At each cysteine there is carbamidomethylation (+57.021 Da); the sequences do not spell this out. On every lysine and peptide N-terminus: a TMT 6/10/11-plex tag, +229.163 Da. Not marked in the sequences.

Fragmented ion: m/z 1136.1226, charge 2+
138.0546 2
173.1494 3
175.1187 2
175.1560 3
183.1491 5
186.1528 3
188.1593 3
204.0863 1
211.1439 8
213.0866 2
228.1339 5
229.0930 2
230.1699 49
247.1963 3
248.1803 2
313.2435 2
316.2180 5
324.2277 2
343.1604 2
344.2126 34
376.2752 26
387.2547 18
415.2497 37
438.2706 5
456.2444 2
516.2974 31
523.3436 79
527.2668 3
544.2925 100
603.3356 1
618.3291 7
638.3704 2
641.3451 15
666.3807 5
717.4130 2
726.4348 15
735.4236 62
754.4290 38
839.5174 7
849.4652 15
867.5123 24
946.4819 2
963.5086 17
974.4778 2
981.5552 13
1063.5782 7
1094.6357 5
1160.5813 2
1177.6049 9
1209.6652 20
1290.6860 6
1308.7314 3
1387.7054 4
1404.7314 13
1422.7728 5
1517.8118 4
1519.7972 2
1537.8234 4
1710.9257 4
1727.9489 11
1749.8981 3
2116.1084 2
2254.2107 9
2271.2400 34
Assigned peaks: int PL-CO 183.1491, int PL 211.1439, int PD 213.0866, int IN 228.1339, int NN 229.0930, whole tag 230.1699, a1 316.2180, int PLI 324.2277, int NLD 343.1604, b1 344.2126, y1 376.2752, a2 387.2547, b2 415.2497, int PLIN 438.2706, int INLD 456.2444, a3 516.2974, y2 523.3436, b3-NH3 527.2668, b3 544.2925, y3 638.3704, b4 641.3451, int PLINLD 666.3807, y4-H2O 717.4130, a5 726.4348, y4 735.4236, b5 754.4290, a6 839.5174, y5 849.4652, b6 867.5123, y6-NH3 946.4819, y6 963.5086, b7 981.5552, b8 1094.6357, y8-NH3 1160.5813, y8 1177.6049, b9 1209.6652, y9 1290.6860, b10 1308.7314, y10-NH3 1387.7054, y10 1404.7314, b11 1422.7728, y11 1517.8118, b12-NH3 1519.7972, y13-NH3 1710.9257, y13 1727.9489, precursor 2271.2400
Top candidate: NAEPLINLDVNNPDFK (prob. 0.99)
Modifications: only the fixed ones | Formula: C96[13C]8H165N23[15N]2O31 | Intensity explained: 93% | Backbone bonds with an ion: 15 of 15 | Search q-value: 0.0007 | From protein: RNA transcription, translation and transport factor protein (RTRAF, Q9Y224) | Neutral mass: 2270.231 Da | Residues whose order the peaks leave open: none

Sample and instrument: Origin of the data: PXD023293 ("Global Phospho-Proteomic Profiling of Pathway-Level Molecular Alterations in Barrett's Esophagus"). Organism(s): Homo sapiens. Recorded for this sample: material: esophageal biopsy; multiplexed: Barrett's esophagus, paired adjacent normal and non-Barrett's control biopsies. The digesting enzyme was trypsin. For these measurements the instrument was Q Exactive HF-X. The software merged each recognised isotope cluster into one peak at charge 1.